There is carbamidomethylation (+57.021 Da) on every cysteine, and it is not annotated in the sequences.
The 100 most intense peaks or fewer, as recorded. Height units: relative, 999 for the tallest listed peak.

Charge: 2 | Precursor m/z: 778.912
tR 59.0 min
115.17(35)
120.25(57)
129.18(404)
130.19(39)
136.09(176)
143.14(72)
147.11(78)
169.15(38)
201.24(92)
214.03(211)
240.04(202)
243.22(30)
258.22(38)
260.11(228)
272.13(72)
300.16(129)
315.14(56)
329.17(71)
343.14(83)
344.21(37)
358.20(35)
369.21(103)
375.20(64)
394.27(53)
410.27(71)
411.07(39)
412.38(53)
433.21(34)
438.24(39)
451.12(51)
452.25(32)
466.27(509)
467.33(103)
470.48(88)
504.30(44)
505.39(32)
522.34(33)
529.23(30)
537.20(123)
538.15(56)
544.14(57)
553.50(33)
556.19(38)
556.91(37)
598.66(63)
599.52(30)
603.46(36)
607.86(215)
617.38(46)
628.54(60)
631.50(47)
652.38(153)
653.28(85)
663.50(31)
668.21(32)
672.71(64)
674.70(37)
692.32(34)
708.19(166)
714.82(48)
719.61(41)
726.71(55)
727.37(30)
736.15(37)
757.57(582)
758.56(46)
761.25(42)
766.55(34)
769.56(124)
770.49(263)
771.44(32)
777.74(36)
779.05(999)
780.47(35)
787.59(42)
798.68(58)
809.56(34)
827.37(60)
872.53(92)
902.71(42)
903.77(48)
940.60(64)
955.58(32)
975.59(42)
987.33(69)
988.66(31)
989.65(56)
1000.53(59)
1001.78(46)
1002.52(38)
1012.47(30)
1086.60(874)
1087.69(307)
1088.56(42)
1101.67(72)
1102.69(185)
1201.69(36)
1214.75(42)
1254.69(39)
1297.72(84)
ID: (+43.01)-VAEKPSDAVIEDIK [probable, 85%]
Modifications: carbamylation on the N-terminus
Molecular formula: C67H113N17O25
Explained intensity: 33%
Bonds covered: 11 of 13
Taxon: Methylorubrum extorquens
Precursor neutral mass: 1555.809 Da
Annotated peaks:
115.17: a1
129.18: y1-18
143.14: b1
147.11: y1
214.03: b2
243.22: y2-17
260.11: y2
315.14: a3
343.14: b3
358.20: y3-17
375.20: y3
504.30: y4
607.86: y11^2
617.38: y5
708.19: y13^2
787.59: y7
940.60: b9
989.65: y9
1086.60: y10
1087.69: y10+i
1214.75: y11
1297.72: b12

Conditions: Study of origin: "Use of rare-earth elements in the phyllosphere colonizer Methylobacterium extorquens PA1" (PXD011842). The sample under study is from Methylorubrum extorquens PA1. Protein cleavage by trypsin. Note that the data were acquired on Orbitrap Fusion with HCD fragmentation. The fragment scans are low resolution (about ±0.5 m/z).